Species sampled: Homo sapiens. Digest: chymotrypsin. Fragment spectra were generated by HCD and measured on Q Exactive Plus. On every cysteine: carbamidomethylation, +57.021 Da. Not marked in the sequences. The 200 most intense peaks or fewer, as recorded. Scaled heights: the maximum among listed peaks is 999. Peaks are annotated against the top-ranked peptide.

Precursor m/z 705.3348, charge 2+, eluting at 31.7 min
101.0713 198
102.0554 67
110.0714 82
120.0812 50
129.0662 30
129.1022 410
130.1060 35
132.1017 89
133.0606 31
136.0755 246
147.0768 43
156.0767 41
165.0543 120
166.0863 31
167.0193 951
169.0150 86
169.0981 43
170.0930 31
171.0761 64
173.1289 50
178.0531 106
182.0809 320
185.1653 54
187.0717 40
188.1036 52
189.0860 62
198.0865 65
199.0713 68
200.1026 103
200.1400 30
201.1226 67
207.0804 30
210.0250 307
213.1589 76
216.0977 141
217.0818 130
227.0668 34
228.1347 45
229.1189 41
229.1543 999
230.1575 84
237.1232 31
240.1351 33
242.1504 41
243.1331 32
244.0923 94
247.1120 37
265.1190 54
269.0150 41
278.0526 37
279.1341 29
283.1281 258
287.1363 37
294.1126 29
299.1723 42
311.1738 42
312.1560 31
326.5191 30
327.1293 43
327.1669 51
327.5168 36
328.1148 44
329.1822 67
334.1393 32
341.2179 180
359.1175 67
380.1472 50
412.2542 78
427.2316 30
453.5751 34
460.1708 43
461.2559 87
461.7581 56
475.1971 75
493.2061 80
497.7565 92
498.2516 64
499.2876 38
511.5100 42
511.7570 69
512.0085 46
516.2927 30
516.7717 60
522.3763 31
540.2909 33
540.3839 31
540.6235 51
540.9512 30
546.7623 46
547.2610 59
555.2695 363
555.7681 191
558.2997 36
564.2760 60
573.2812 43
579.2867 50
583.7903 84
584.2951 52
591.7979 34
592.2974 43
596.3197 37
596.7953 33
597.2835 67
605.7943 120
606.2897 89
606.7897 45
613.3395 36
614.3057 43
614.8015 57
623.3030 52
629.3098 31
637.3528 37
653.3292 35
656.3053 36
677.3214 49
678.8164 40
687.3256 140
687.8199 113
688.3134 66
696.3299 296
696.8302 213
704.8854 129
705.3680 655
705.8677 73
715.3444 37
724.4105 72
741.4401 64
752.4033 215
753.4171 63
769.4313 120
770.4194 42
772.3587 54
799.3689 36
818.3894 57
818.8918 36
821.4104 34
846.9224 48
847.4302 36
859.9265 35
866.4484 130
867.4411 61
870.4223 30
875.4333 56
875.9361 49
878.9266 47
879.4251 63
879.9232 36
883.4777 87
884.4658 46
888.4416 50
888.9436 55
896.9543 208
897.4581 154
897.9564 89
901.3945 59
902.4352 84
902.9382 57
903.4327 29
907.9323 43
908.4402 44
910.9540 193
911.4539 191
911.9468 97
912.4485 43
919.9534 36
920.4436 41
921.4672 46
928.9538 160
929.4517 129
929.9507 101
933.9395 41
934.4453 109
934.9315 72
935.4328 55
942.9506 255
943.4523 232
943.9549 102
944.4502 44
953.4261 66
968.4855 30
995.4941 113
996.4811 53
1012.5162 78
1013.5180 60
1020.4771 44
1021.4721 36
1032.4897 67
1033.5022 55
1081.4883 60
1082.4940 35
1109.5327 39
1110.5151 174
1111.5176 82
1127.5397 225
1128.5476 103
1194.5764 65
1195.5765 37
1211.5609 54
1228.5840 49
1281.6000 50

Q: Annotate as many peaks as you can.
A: 182.0809 -> y1 +Y, 283.1281 -> y2 +T, 953.4261 -> y8, 1081.4883 -> y9 +Q, 1194.5764 -> y10 +L, 1281.6000 -> y11 +S, 216.0977 -> b2 +QS, 329.1822 -> b3 +L, 613.3395 -> b5 +QR, 769.4313 -> b7 +GV, 883.4777 -> b8 +N, 1012.5162 -> b9 +E, 1127.5397 -> b10 +D, 564.2760 -> b10 2+, 1228.5840 -> b11 +T, 614.8015 -> b11 2+, 265.1190 -> y2-H2O, 380.1472 -> y3-H2O, 198.0865 -> b2-H2O, 199.0713 -> b2-NH3, 311.1738 -> b3-H2O, 312.1560 -> b3-NH3, 596.3197 -> b5-NH3, 653.3292 -> b6-NH3, 327.1669 -> b6-NH3 2+, 752.4033 -> b7-NH3, 866.4484 -> b8-NH3, 995.4941 -> b9-NH3, 497.7565 -> b9-H2O 2+, 498.2516 -> b9-NH3 2+, 1109.5327 -> b10-H2O, 1110.5151 -> b10-NH3, 555.2695 -> b10-H2O 2+, 1211.5609 -> b11-NH3, 605.7943 -> b11-H2O 2+, 101.0713 -> a1, 188.1036 -> a2, 741.4401 -> a7, 696.3299 -> prec-H2O 2+, 359.1175 -> internal-NED, 102.0554 -> imm E, 136.0755 -> imm Y, 555.7681 -> b10-H2O 2+ M+1, 696.8302 -> prec-H2O 2+ M+1, 1013.5180 -> b9 M+1, 1082.4940 -> y9 M+1, 1111.5176 -> b10-NH3 M+1, 1128.5476 -> b10 M+1, 1195.5765 -> y10 M+1

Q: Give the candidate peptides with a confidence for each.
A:
1. QSLQRGVNEDTY | very high, 99%

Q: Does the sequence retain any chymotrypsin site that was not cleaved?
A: The missed-cleavage count is 1, with no cut after L3.

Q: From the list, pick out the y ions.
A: y1, y2, y8, y9, y10 and y11.

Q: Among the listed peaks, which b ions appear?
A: b2, b3, b5, b7, b8, b9, b10 and b11.